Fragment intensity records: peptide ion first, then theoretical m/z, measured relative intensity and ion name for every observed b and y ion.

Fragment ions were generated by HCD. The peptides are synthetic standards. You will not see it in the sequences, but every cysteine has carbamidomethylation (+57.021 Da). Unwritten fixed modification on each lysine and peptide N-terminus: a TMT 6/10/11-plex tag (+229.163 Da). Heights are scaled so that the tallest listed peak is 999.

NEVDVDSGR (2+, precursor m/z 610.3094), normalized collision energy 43
175.119 ... 260 [y1]
232.140 ... 50 [y2]
319.172 ... 999 [y3]
344.213 ... 140 [b1]
434.199 ... 40 [y4]
473.256 ... 270 [b2]
533.268 ... 250 [y5]
572.324 ... 90 [b3]
648.295 ... 30 [y6]
687.351 ... 350 [b4]
747.363 ... 50 [y7]
786.419 ... 40 [b5]
876.406 ... 20 [y8]
901.446 ... 110 [b6]
988.478 ... 10 [b7]

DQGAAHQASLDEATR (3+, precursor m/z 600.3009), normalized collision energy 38
175.119 ... 110 [y1]
276.167 ... 20 [y2]
345.197 ... 90 [b1]
347.204 ... 90 [y3]
396.198 ... 10 [y7 2+]
405.209 ... 330 [b6 2+]
469.238 ... 430 [b7 2+]
473.256 ... 30 [b2]
476.246 ... 310 [y4]
495.746 ... 20 [y9 2+]
504.757 ... 150 [b8 2+]
530.277 ... 120 [b3]
548.273 ... 60 [b9 2+]
564.276 ... 90 [y10 2+]
591.273 ... 160 [y5]
601.314 ... 430 [b4]
662.328 ... 60 [b11 2+]
672.351 ... 999 [b5]
704.357 ... 110 [y6]
726.849 ... 20 [b12 2+]
791.389 ... 340 [y7]
809.410 ... 160 [b6]
862.427 ... 579 [y8]
990.485 ... 280 [y9]
1127.544 ... 30 [y10]

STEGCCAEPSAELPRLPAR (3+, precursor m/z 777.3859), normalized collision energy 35
175.119 ... 819 [y1]
246.156 ... 40 [y2]
306.701 ... 20 [y5 2+]
317.202 ... 190 [b1]
343.209 ... 150 [y3]
355.227 ... 140 [y6 2+]
411.769 ... 370 [y7 2+]
418.250 ... 90 [b2]
456.293 ... 110 [y4]
511.809 ... 50 [y9 2+]
547.292 ... 260 [b3]
603.851 ... 999 [y11 2+]
668.373 ... 70 [y12 2+]
703.891 ... 70 [y13 2+]
709.447 ... 110 [y6]
764.345 ... 320 [b5]
783.906 ... 50 [y14 2+]
822.531 ... 40 [y7]
892.433 ... 260 [y16 2+]
924.375 ... 240 [b6]
937.932 ... 70 [b15 2+]
956.954 ... 80 [y17 2+]
995.412 ... 270 [b7]
1007.478 ... 140 [y18 2+]
1078.519 ... 320 [b18 2+]
1124.455 ... 679 [b8]
1206.695 ... 190 [y11]
1379.577 ... 40 [b11]
1508.620 ... 50 [b12]

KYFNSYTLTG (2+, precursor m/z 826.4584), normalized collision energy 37
177.087 ... 210 [y2]
549.821 ... 999 [b5 2+]
587.428 ... 250 [b1]
631.353 ... 769 [b6 2+]
681.877 ... 719 [b7 2+]
738.419 ... 80 [b8 2+]
750.491 ... 120 [b2]
897.560 ... 90 [b3]
1011.603 ... 220 [b4]
1098.635 ... 170 [b5]
1261.698 ... 110 [b6]
1362.746 ... 70 [b7]

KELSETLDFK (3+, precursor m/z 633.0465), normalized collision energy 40
294.218 ... 90 [b1 2+]
358.739 ... 579 [b2 2+]
376.276 ... 350 [y1]
415.281 ... 220 [b3 2+]
458.797 ... 240 [b4 2+]
523.344 ... 999 [y2]
573.842 ... 290 [b6 2+]
587.428 ... 80 [b1]
630.384 ... 70 [b7 2+]
638.371 ... 380 [y3]
687.898 ... 470 [b8 2+]
716.471 ... 100 [b2]
751.455 ... 150 [y4]
761.432 ... 40 [b9 2+]
829.555 ... 50 [b3]
852.503 ... 140 [y5]
916.587 ... 50 [b4]
981.545 ... 50 [y6]
1045.629 ... 80 [b5]
1068.578 ... 80 [y7]
1146.677 ... 50 [b6]
1181.661 ... 30 [y8]
1259.761 ... 20 [b7]
1310.704 ... 30 [y9]
1374.788 ... 80 [b8]

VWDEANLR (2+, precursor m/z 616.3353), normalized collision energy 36
175.119 ... 500 [y1]
288.203 ... 95 [y2]
329.239 ... 491 [b1]
402.246 ... 32 [y3]
473.283 ... 365 [y4]
515.318 ... 127 [b2]
602.326 ... 999 [y5]
630.345 ... 793 [b3]
717.353 ... 151 [y6]
759.387 ... 468 [b4]
830.425 ... 349 [b5]
903.432 ... 634 [y7]
944.468 ... 500 [b6]
1057.552 ... 182 [b7]

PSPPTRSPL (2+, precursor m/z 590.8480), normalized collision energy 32
229.155 ... 588 [y2]
316.187 ... 176 [y3]
414.255 ... 617 [b2]
433.258 ... 999 [b6 2+]
472.288 ... 29 [y4]
476.774 ... 823 [b7 2+]
511.308 ... 29 [b3]
525.301 ... 118 [b8 2+]
573.336 ... 59 [y5]
670.388 ... 59 [y6]
709.408 ... 118 [b5]
767.441 ... 558 [y7]
854.473 ... 176 [y8]
952.541 ... 294 [b7]

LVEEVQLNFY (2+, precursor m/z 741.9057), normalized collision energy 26
182.081 ... 30 [y1]
329.150 ... 250 [y2]
343.254 ... 10 [b1]
442.323 ... 50 [b2]
443.193 ... 40 [y3]
556.277 ... 20 [y4]
571.365 ... 60 [b3]
684.335 ... 20 [y5]
700.408 ... 440 [b4]
799.476 ... 539 [b5]
927.535 ... 999 [b6]
1040.619 ... 400 [b7]
1154.662 ... 430 [b8]

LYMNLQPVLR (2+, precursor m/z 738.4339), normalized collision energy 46
175.119 ... 939 [y1]
288.203 ... 130 [y2]
343.254 ... 849 [b1]
420.259 ... 30 [y7 2+]
484.324 ... 340 [y4]
506.318 ... 619 [b2]
612.383 ... 50 [y5]
637.358 ... 500 [b3]
725.467 ... 50 [y6]
751.401 ... 999 [b4]
839.510 ... 70 [y7]
864.485 ... 210 [b5]
970.550 ... 90 [y8]
992.544 ... 100 [b6]
1133.614 ... 90 [y9]

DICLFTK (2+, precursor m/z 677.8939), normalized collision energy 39
345.197 ... 160 [b1]
376.276 ... 999 [y1]
458.281 ... 50 [b2]
477.323 ... 60 [y2]
618.312 ... 80 [b3]
624.392 ... 50 [y3]
731.396 ... 60 [b4]
737.476 ... 30 [y4]
878.464 ... 30 [b5]
897.507 ... 30 [y5]
979.512 ... 10 [b6]
1010.591 ... 10 [y6]